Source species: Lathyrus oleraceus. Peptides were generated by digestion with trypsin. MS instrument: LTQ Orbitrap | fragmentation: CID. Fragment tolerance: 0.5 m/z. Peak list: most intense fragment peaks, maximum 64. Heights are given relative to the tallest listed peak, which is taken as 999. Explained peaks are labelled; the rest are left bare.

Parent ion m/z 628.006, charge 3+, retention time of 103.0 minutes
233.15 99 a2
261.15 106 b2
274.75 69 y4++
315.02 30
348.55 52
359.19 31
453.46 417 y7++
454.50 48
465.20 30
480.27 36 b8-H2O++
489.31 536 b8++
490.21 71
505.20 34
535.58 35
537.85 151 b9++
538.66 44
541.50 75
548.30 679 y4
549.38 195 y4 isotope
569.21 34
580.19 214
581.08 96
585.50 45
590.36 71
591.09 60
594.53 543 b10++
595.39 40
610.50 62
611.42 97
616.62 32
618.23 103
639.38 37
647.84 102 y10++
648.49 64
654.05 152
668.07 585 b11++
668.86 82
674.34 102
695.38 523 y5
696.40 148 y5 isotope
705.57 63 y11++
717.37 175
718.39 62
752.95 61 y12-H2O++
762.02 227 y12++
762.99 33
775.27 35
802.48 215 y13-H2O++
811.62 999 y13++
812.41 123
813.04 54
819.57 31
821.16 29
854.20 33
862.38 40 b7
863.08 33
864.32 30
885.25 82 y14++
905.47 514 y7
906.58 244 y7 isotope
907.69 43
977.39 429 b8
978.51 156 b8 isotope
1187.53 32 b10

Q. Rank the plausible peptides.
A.
  LFVLDHHDPLFPYLR (confidence 99%)